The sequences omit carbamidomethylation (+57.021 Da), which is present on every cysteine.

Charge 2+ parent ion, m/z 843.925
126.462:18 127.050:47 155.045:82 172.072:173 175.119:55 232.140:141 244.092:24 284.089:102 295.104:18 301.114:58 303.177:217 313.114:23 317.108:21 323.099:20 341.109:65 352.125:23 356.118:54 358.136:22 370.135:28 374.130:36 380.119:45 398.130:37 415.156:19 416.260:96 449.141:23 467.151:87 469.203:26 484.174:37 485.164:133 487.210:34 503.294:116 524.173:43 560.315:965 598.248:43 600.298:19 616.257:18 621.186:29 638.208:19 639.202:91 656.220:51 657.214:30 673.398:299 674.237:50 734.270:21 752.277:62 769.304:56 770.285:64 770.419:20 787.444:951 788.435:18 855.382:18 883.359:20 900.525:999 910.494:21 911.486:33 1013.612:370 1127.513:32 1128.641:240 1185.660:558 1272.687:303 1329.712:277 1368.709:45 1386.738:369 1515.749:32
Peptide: GNEGGSGDIINIGSIAGR
Match confidence: confident, 99%
Mods: none; Formula: C68H115N23O27; Calculated monoisotopic mass: 1685.8333 Da; Matched intensity: 87%; Cleavages seen: 16 of 17; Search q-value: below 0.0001; Measured neutral mass: 1685.835 Da; Order not fixed by the main ion series: G1-N2
Fragment annotation:
m/z 900.525: y9
m/z 560.315: y6
m/z 787.444: y8
m/z 1185.660: y12
m/z 1013.612: y10
m/z 1386.738: y15
m/z 1272.687: y13
m/z 673.398: y7
m/z 1329.712: y14
m/z 1128.641: y11
m/z 303.177: y3
m/z 172.072: b2
m/z 232.140: y2
m/z 485.164: b6-NH3
m/z 503.294: y5
m/z 284.089: b3-NH3
m/z 416.260: y4
m/z 155.045: b2-NH3
m/z 341.109: b4-NH3
m/z 301.114: b3
m/z 769.304: b9-H2O
m/z 175.119: y1
m/z 656.220: b8-H2O
m/z 674.237: b8
m/z 1368.709: y15-H2O
m/z 484.174: b6-H2O
m/z 398.130: b5-NH3
m/z 657.214: b8-NH3
m/z 244.092: internal-NE
m/z 358.136: b4
m/z 317.108: internal-GSGD
m/z 770.419: y8-NH3
m/z 415.156: b5

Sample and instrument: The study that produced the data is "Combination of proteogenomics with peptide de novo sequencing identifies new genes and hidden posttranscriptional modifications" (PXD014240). Organism: Sordaria macrospora. Experimental condition: strain: R19027 (wild type); genotype: wild type; genome: PRJNA391581; material: mycelium; time: 7 days; medium: BMM liquid medium; method: trypsin digestion, pH 8. Proteolytic enzyme: trypsin.